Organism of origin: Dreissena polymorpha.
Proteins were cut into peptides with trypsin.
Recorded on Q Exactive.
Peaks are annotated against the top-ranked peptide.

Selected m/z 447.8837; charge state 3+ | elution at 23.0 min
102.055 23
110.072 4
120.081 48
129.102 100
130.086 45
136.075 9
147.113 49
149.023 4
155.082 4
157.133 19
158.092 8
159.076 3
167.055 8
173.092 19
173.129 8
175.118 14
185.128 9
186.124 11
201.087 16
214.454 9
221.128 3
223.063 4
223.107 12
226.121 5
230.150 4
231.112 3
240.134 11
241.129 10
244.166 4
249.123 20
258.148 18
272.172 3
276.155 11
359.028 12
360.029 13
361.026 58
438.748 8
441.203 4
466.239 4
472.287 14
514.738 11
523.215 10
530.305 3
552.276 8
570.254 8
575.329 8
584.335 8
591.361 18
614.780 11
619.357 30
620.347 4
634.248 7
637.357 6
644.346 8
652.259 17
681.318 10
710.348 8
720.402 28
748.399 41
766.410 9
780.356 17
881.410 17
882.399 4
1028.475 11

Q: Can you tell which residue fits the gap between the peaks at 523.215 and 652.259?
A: A gap of 129.044 fits glutamate (E), residue mass 129.043.

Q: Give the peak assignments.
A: y1 147.113; y2 276.155; y4 523.215; y5 652.259; y6 780.356; y7 881.410; y7^2 441.203; y8 1028.475; y8^2 514.738; y10^2 614.780; b2 185.128; y1-H2O 129.102; y1-NH3 130.086; y2-H2O 258.148; y3-H2O^2 173.092; y5-H2O 634.248; y9-H2O^2 570.254; a2 157.133; imm E 102.055; imm F 120.081

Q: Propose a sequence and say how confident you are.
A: IAEFTKEC[Carbamidomethyl]SEK, 99%

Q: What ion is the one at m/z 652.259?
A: At m/z 652.259 the ion is y5, which denotes the last 5 residues (ECSEK), charge 1+.

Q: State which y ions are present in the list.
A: y1, y2, y4, y5, y6, y7, y8 and y10.

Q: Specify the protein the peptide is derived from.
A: HMG box domain-containing protein (DPMN_122294, A0A9D4JQ96), residues 49 to 59 (shared; other genes: 1).

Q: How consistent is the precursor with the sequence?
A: Computed m/z 447.8833, giving +0.8 ppm error.